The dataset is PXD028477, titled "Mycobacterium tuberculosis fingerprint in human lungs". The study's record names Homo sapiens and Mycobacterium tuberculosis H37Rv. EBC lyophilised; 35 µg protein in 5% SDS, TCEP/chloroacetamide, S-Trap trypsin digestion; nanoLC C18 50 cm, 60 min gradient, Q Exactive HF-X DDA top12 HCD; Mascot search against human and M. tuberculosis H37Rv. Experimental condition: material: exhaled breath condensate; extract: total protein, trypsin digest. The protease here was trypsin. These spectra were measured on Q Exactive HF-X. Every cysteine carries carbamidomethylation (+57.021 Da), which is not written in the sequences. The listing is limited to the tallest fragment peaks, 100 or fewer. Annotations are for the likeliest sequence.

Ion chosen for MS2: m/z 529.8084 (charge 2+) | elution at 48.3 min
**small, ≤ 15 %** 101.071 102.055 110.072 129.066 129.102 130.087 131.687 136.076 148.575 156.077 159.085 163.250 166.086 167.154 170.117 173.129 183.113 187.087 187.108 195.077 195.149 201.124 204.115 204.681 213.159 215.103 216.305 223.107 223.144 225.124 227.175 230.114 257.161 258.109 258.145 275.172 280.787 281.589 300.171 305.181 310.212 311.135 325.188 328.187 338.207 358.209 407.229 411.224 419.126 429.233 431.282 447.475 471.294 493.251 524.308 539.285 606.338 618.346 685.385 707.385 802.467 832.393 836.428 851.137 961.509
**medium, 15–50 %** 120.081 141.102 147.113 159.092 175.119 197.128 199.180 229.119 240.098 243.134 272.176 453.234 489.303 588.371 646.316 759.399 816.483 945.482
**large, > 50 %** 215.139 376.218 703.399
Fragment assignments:
m/z 147.11: y1 +K
m/z 275.17: y2 +Q
m/z 376.22: y3 +T
m/z 489.30: y4 +L
m/z 588.37: y5 +V
m/z 703.40: y6 +D
m/z 816.48: y7 +I
m/z 243.13: b2 +EL
m/z 129.10: y1-18
m/z 130.09: y1-17
m/z 257.16: y2-18
m/z 258.15: y2-17
m/z 358.21: y3-18
m/z 471.29: y4-18
m/z 685.39: y6-18
m/z 225.12: b2-18
m/z 338.21: b3-18
m/z 453.23: b4-18
m/z 102.06: a1
m/z 215.14: a2
m/z 187.11: DV-28 internal
m/z 199.18: LI-28 internal
m/z 201.12: ID-28 internal
m/z 213.16: VL internal
m/z 215.10: DV internal
m/z 227.18: LI internal
m/z 229.12: ID internal
m/z 230.11: TQ internal
m/z 328.19: IDV internal
m/z 429.23: DVLT internal
m/z 101.07: immonium Q
Top candidate: ELIDVLTQK, 0.99
Modifications: none; Calculated mass: 1057.6019 Da; Intensity explained: 55%; Bonds covered: 7 of 8; Organism: Mycobacterium tuberculosis; Cleavage: one end was not made by the enzyme; Order not fixed by the main ion series: E1-L2